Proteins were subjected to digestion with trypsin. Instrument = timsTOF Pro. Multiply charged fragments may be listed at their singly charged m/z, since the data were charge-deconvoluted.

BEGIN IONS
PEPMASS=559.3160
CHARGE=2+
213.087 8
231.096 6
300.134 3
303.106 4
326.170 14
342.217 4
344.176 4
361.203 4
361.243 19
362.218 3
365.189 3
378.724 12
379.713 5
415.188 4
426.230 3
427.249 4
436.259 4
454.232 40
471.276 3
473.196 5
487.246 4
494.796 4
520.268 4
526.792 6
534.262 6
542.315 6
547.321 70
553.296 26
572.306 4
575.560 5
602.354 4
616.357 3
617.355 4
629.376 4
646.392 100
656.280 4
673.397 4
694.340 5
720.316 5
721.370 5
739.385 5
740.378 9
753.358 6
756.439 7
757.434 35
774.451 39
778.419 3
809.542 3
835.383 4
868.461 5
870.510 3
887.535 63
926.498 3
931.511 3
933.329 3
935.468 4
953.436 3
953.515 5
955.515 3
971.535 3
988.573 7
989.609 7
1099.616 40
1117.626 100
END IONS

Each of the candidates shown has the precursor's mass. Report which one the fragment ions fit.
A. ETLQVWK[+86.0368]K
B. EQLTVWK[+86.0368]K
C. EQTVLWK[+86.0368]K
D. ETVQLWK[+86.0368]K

Best fit: A
Matched b and y ion counts: 10 for A, 6 for B, 5 for C and 7 for D.

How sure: 90%
Marked peaks:
213.087	b2-H2O
231.096	b2
326.170	b3-H2O
344.176	b3
361.243	y2
454.232	b4-H2O
494.796	y7^2
547.321	y3
553.296	b5-H2O
629.376	y4-NH3
646.392	y4
739.385	b6-H2O
757.434	y5-NH3
774.451	y5
870.510	y6-NH3
887.535	y6
953.515	b7-H2O
971.535	b7
988.573	y7
1117.626	precursor